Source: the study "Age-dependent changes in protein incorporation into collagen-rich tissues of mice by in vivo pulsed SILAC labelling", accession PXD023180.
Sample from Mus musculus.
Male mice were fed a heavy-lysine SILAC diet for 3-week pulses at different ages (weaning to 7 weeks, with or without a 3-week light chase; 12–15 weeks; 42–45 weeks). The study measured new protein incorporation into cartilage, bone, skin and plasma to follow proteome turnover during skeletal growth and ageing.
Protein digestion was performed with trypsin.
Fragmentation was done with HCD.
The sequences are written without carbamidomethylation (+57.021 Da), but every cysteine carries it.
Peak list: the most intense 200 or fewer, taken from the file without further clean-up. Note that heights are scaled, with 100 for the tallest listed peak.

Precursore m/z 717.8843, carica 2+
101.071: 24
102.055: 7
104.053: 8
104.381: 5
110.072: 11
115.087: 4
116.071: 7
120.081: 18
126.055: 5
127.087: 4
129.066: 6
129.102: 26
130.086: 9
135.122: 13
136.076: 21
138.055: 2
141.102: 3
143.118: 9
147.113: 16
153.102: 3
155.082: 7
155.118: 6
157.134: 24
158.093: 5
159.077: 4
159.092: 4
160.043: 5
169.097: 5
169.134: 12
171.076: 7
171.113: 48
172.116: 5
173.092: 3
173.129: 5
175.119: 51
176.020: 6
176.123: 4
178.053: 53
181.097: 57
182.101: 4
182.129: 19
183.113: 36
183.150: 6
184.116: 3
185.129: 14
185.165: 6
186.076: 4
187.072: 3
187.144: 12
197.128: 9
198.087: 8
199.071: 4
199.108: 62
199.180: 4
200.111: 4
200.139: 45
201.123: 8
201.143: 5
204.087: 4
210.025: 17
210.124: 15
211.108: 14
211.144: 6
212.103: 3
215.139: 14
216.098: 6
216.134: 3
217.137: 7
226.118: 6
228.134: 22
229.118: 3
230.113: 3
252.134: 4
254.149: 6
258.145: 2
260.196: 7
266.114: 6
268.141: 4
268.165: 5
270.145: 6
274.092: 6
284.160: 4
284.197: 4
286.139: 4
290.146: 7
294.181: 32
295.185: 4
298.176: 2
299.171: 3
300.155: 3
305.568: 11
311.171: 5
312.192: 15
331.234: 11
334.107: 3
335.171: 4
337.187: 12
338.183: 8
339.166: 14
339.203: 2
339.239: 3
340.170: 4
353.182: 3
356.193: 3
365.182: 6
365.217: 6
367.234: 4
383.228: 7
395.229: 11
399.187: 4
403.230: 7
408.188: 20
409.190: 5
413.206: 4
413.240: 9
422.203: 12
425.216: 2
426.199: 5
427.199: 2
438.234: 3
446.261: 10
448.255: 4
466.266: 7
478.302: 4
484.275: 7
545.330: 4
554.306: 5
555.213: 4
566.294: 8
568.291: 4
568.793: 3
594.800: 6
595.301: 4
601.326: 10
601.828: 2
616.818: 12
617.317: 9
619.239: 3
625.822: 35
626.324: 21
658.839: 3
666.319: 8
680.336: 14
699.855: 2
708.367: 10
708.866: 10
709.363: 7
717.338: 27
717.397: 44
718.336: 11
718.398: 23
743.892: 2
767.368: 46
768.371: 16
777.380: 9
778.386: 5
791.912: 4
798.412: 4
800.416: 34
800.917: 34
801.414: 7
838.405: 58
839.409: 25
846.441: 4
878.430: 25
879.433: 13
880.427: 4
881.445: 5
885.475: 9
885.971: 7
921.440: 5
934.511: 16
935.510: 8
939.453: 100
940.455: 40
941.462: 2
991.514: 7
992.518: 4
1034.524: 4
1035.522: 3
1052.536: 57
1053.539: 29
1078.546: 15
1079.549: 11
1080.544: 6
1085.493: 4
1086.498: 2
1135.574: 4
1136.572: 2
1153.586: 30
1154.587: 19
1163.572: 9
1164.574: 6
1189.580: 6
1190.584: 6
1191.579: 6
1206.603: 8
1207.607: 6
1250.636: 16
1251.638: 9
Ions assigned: 175.119 is y1 +R; 290.146 is y2 +D; 403.230 is y3 +L; 566.294 is y4 +Y; 680.336 is y5 +N; 767.368 is y6 +S; 838.405 is y7 +A; 939.453 is y8 +T; 1052.536 is y9 +L; 1153.586 is y10 +T; 1250.636 is y11 +P; 625.822 is y11^2+; 185.129 is b2 +LA; 383.228 is b4 +PT; 158.093 is y1-17; 921.440 is y8-18; 1034.524 is y9-18; 1135.574 is y10-18; 568.291 is y10-18^2+; 616.818 is y11-18^2+; 365.217 is b4-18; 478.302 is b5-18; 157.134 is a2; 252.134 is int. APT-18; 270.145 is int. APT; 294.181 is int. PTL-18; 312.192 is int. PTL; 413.240 is int. PTLT; 484.275 is int. PTLTA; 136.076 is Imm-Y; 176.123 is y1 13C; 295.185 is int. PTL-18 13C; 568.793 is y10-18^2+ 13C; 617.317 is y11-18^2+ 13C; 626.324 is y11^2+ 13C; 768.371 is y6 13C; 839.409 is y7 13C; 940.455 is y8 13C; 941.462 is y8 13C2; 1035.522 is y9-18 13C; 1053.539 is y9 13C; 1136.572 is y10-18 13C; 1154.587 is y10 13C; 1251.638 is y11 13C
Best match: LAPTLTASNYLDR [firm, 99%]
PTMs: none; Calculated monoisotopic mass: 1433.7514 Da; Error: +1.8 ppm; Matched intensity: 35%; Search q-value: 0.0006; Observed mass: 1433.754 Da; Cleavage: one end was not made by the enzyme; Stretches of unproven order: L1-A2